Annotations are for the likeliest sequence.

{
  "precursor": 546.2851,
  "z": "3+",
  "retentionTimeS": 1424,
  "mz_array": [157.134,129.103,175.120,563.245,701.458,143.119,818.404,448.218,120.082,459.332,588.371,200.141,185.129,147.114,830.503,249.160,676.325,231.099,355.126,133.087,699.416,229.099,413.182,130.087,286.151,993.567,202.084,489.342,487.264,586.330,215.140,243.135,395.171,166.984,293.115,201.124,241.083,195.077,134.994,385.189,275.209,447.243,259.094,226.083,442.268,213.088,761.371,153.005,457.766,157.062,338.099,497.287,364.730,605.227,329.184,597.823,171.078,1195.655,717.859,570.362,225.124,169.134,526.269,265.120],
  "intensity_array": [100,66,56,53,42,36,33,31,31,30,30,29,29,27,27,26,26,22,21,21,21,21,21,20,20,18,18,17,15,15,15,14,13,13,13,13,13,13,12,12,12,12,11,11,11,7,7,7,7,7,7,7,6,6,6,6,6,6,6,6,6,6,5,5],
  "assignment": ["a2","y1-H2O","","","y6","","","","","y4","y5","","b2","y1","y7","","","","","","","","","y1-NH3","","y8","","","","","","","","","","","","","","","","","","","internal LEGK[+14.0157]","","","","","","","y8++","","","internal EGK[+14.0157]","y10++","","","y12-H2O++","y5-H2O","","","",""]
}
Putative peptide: ALEESNYELEGK[+14.0157]IK
Confidence: high, 85%
Lower-ranked matches: nothing close
Molecular formula: C72H117N17O26 | Monoisotopic mass: 1635.8356 Da | Error: -1.3 ppm | Protein: Keratin, type I cytoskeletal 10 (KRT10, P13645) | Location: 166-179 | Protein's organism: Homo sapiens | Precursor neutral mass: 1635.833 Da

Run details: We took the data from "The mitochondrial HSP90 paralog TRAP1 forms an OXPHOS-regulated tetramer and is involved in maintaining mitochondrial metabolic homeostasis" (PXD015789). Sample: Homo sapiens. Sample conditions: strain: HEK293T; material: mitochondrial lysate pull-down; treatment: bait: TRAP1 wild type. Enzyme: trypsin. How were the spectra acquired? On Q Exactive, using HCD.